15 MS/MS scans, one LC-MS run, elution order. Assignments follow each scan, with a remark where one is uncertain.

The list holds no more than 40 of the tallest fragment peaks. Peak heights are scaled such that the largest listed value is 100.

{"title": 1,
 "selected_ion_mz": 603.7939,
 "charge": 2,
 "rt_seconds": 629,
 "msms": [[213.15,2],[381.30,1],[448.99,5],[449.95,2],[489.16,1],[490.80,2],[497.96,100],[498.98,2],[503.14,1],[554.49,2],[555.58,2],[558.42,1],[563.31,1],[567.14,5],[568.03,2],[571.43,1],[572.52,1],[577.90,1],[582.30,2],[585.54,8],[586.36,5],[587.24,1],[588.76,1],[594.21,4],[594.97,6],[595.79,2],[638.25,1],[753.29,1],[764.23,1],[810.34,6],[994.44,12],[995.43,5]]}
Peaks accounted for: 994.44 is y9, 497.96 is y9(2+), 213.15 is b2, 594.97 is precursor-18(2+), 995.43 is y9 M+1
Candidate sequences:
#1 VLPANSM(diox)AESR, probability 85%
Modified residues: dioxidation on M7
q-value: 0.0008
Neutral mass: 1205.573 Da

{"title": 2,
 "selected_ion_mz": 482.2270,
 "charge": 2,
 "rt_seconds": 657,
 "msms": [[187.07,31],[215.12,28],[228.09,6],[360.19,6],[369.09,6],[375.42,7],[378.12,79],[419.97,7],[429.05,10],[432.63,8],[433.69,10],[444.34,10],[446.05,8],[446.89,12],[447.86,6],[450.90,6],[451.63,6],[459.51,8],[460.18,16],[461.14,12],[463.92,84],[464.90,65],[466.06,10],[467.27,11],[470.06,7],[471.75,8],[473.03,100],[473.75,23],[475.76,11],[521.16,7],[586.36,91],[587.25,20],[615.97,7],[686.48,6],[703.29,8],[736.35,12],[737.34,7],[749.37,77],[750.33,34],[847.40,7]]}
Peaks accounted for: 586.36 is y5, 749.37 is y6, 375.42 is y6(2+), 215.12 is b2, 378.12 is b3, 703.29 is b6, 187.07 is a2, 473.03 is precursor-18(2+), 587.25 is y5 M+1, 750.33 is y6 M+1
Candidate sequences:
#1 DVM(diox)PEVNK, probability 90%
Modified residues: dioxidation on M3
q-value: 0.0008
Neutral mass: 962.439 Da

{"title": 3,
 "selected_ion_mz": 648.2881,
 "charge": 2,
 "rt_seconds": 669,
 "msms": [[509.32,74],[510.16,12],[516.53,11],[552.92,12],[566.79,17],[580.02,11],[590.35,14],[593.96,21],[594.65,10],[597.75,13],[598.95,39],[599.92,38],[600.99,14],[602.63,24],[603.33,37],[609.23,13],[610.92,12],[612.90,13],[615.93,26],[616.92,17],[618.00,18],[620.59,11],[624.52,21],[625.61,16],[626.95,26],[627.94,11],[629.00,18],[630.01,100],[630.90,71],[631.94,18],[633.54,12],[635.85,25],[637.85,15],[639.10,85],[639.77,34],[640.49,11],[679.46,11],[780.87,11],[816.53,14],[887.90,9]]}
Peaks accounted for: 679.46 is y5, 816.53 is y6, 509.32 is y9(2+), 639.10 is precursor-18(2+)
Candidate sequences:
#1 YDGSGHM(diox)EVLR, probability 90%
Modified residues: dioxidation on M7
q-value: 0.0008
Neutral mass: 1294.562 Da

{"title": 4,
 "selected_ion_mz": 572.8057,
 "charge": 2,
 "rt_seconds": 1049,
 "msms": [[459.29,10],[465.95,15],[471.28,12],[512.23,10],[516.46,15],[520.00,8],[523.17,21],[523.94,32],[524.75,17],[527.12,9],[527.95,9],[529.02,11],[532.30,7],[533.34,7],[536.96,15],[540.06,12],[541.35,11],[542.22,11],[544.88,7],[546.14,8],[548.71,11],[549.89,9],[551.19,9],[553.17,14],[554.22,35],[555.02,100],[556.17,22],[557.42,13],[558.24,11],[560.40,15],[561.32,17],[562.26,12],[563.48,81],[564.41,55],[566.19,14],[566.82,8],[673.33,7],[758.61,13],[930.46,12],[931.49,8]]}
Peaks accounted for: no assignments
Candidate sequences: unassigned
Neutral mass: 1143.597 Da

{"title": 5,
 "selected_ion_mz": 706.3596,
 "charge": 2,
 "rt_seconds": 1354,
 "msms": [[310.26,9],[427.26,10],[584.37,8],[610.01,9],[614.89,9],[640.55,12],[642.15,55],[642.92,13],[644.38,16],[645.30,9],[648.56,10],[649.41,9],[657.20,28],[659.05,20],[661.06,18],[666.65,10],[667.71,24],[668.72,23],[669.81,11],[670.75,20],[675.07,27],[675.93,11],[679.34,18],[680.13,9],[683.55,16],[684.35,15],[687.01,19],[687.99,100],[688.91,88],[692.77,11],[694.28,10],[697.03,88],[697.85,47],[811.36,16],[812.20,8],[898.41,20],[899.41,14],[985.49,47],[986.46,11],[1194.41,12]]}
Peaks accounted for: 811.36 is y9, 898.41 is y10, 985.49 is y11, 427.26 is b4, 1194.41 is b13, 310.26 is b3-18, 697.03 is precursor-18(2+), 812.20 is y9 M+1, 899.41 is y10 M+1, 986.46 is y11 M+1
Candidate sequences:
#1 ITLVSSGSGTM(diox)GAAK, probability 85%
Modified residues: dioxidation on M11
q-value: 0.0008
Neutral mass: 1410.705 Da

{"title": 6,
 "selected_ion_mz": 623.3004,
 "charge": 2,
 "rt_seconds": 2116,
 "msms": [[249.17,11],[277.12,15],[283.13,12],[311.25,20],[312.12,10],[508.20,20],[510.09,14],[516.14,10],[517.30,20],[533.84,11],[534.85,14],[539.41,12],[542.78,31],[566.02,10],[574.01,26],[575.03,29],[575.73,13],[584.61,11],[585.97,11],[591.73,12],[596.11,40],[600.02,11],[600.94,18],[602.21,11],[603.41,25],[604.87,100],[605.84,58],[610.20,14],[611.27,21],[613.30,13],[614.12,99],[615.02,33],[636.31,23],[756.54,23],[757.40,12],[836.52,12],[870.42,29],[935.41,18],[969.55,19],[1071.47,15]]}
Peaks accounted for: 508.20 is y4, 636.31 is y6, 935.41 is y9, 311.25 is b2, 610.20 is b5, 1071.47 is b10, 283.13 is a2, 614.12 is precursor-18(2+)
Candidate sequences:
#1 YFVEAGAM(diox)AVR, probability 85%
Modified residues: dioxidation on M8
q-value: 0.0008
Neutral mass: 1244.586 Da

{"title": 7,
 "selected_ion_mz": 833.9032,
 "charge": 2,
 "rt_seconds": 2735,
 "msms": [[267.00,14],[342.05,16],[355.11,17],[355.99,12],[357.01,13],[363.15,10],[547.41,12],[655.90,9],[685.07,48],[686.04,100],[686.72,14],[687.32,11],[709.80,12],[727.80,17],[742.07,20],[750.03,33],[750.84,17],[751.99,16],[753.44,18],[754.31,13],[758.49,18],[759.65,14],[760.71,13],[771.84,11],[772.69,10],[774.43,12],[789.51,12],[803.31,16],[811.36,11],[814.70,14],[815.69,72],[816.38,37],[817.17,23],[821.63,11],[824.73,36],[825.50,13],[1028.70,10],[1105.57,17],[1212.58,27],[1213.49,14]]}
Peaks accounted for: no assignments
Candidate sequences: none found
Neutral mass: 1665.792 Da

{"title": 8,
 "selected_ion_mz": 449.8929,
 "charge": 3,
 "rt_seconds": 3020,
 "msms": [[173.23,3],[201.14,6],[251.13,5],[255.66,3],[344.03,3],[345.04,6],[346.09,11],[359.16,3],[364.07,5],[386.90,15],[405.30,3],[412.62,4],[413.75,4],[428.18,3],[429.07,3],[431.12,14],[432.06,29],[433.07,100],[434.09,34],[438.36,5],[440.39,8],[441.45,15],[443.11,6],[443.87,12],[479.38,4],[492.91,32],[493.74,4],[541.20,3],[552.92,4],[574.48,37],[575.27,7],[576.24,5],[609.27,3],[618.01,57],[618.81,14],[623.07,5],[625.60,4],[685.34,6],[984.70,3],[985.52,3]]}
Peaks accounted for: 255.66 is y4(2+), 386.90 is y6(2+), 984.70 is y8, 492.91 is y8(2+), 574.48 is y9(2+), 618.01 is y10(2+), 201.14 is b2, 364.07 is b3, 346.09 is b3-18, 443.11 is b4-18, 173.23 is a2
Candidate sequences:
#1 ISM(diox)PDFDLHLK, probability 90%
Modified residues: dioxidation on M3
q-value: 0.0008
Neutral mass: 1346.657 Da

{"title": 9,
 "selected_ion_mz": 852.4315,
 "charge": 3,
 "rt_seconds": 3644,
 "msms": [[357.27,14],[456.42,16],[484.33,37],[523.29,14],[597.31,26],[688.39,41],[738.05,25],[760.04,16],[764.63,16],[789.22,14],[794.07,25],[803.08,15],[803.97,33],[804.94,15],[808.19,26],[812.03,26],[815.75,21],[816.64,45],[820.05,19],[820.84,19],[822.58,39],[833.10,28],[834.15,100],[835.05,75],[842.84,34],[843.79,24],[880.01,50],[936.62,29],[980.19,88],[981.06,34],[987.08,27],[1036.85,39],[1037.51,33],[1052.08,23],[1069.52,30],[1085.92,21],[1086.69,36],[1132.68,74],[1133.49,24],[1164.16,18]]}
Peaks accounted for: 794.07 is y14(2+), 822.58 is y15(2+), 880.01 is y16(2+), 936.62 is y17(2+), 980.19 is y18(2+), 1036.85 is y19(2+), 1085.92 is y20(2+), 484.33 is b5, 597.31 is b6, 357.27 is a4
Candidate sequences:
#1 IGDVVLSIDGINAQGM(diox)THLEAQNK, probability 35%
Neutral mass: 2554.273 Da

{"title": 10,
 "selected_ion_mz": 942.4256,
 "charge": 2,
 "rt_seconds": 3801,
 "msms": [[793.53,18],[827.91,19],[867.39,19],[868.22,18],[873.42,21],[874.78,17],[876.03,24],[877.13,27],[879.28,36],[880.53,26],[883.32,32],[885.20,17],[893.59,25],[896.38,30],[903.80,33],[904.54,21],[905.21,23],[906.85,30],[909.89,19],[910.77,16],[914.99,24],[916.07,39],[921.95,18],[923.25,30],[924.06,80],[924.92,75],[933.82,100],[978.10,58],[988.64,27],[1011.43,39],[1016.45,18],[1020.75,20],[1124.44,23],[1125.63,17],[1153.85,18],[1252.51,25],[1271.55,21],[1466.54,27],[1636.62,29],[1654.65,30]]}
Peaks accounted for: no assignments
Candidate sequences: not identified
Neutral mass: 1882.837 Da

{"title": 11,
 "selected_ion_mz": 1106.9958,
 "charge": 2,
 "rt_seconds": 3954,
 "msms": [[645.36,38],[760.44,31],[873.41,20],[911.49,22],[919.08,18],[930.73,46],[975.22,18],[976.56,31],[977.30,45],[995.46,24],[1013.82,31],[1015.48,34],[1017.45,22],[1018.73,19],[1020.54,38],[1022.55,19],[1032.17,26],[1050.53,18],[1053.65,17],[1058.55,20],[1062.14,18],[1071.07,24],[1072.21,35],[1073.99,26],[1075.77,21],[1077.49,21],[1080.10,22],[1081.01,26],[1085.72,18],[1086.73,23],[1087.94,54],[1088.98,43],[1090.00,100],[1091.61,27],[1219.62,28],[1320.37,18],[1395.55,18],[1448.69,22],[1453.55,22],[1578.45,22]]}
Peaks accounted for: 645.36 is y6, 760.44 is y7, 873.41 is y8, 1020.54 is y9, 1091.61 is y10, 1219.62 is y11, 1448.69 is y13, 1453.55 is b12, 977.30 is y17(2+) or b8-17
Candidate sequences:
#1 M(ox)P(ox)PYDEQTQAFIDAAQEAR, probability 55%
#2 M(ox)PP(ox)YDEQTQAFIDAAQEAR, probability 15%
Neutral mass: 2211.977 Da

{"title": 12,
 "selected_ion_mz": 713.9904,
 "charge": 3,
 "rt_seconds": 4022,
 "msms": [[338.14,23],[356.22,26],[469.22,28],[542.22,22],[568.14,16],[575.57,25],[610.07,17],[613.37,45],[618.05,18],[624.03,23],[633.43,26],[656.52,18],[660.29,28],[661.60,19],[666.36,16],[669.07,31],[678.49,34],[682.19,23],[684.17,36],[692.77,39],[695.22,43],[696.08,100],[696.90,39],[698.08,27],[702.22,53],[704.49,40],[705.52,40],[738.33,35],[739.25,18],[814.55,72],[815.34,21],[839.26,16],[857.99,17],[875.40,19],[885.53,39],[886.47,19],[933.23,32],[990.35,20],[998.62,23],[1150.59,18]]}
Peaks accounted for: 738.33 is y6, 1150.59 is y10, 633.43 is y11(2+), 669.07 is y12(2+), 875.40 is b8, 990.35 is b9, 702.22 is b13(2+), 933.23 is b17(2+), 692.77 is b13-18(2+), 739.25 is y6 M+1
Candidate sequences:
#1 DFLNQEGADPDSIEM(diox)VATR, probability 40%
Neutral mass: 2138.949 Da

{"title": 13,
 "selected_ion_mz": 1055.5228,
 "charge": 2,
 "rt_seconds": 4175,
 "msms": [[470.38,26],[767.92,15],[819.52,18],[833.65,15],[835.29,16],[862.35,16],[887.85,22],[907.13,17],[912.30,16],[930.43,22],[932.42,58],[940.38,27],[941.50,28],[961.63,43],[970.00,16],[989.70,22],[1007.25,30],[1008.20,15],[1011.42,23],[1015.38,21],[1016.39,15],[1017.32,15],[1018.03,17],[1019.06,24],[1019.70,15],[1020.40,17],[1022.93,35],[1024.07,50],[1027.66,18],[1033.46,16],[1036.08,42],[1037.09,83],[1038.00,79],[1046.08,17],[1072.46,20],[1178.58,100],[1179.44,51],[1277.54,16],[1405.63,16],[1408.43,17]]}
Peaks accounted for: 470.38 is y4, 835.29 is y7, 1020.40 is y9, 1178.58 is y11, 1277.54 is y12, 1405.63 is y13, 767.92 is y14(2+), 833.65 is b7, 932.42 is b8, 989.70 is b9, 1072.46 is b10-18, 1179.44 is y11 M+1
Candidate sequences:
#1 AIDIYEQVGTNAM(diox)DSPLLK, probability 90%
Modified residues: dioxidation on M13
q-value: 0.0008
Neutral mass: 2109.031 Da

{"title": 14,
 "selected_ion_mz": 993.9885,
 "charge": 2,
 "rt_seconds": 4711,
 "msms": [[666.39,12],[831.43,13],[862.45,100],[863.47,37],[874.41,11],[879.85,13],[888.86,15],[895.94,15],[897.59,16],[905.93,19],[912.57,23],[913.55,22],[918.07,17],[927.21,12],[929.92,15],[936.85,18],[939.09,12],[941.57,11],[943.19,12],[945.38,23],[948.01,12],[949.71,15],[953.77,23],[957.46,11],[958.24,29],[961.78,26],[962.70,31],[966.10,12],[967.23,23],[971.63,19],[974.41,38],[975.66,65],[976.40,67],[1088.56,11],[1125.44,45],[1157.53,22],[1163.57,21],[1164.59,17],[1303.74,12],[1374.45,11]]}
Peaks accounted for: 666.39 is y6, 862.45 is y8, 975.66 is y9, 1088.56 is y10, 1125.44 is b9, 957.46 is y9-18, 1303.74 is b11-18, 863.47 is y8 M+1
Candidate sequences:
#1 LAM(diox)QEFM(ox)ILPVGAESFR, probability 35%
Neutral mass: 1985.962 Da

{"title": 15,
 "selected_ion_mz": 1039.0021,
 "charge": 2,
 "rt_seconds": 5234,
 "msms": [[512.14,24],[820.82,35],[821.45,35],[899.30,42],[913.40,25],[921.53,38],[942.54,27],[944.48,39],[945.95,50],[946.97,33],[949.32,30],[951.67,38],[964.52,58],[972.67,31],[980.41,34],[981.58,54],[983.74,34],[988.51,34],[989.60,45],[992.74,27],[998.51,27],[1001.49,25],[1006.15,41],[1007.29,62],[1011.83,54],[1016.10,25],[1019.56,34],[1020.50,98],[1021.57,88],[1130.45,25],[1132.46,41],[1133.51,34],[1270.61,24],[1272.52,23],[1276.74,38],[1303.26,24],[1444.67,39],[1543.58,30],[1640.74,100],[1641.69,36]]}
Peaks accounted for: 1272.52 is y10, 1444.67 is y12, 1543.58 is y13, 1640.74 is y14, 820.82 is y14(2+), 988.51 is y17(2+), 1641.69 is y14 M+1
Candidate sequences:
#1 TSFTPVGDVFELNFM(diox)NVK, probability 35%
Neutral mass: 2075.990 Da

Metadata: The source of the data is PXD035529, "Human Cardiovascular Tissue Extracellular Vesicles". The study characterises the proteome of tissue-entrapped extracellular vesicles from human cardiovascular tissues to understand their role in vascular and valvular calcification. Vesicles were isolated from carotid arteries (endarterectomy tissue) and aortic valves, both normal and diseased, by enzymatic digestion, serial ultracentrifugation and density-gradient separation. The sample: organism: Homo sapiens; material: carotid artery tissue extracellular vesicles. Digestion enzyme: trypsin. Run on Orbitrap Fusion Lumos, fragmented with CID. The fragment scans are low resolution (about ±0.5 m/z).